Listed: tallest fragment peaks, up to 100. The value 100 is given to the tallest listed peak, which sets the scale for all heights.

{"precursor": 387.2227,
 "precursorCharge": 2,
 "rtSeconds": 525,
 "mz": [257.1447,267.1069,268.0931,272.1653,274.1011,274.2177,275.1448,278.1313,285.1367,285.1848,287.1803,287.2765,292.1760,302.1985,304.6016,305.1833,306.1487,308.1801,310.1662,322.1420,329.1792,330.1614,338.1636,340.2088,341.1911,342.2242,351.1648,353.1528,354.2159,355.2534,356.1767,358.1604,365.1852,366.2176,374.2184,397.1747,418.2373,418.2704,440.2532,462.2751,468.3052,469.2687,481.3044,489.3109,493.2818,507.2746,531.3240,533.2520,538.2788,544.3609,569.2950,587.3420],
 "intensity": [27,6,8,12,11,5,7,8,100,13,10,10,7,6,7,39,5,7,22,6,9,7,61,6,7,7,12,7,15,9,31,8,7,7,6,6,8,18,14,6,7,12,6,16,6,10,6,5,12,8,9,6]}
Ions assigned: y3 = 305.18, y4 = 418.27, y5 = 489.31, b2 = 285.14, b3 = 356.18, b4 = 469.27, b3-18 = 338.16, b5-18 = 538.28, a2 = 257.14, internal AIS = 272.17
Best hit: HFAISAK (80%)

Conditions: The biological source of the sample is Hordeum vulgare. Conditions of this sample: strain: Morex. The protein sample was treated with trypsin for digestion. The mass spectrometer was maXis.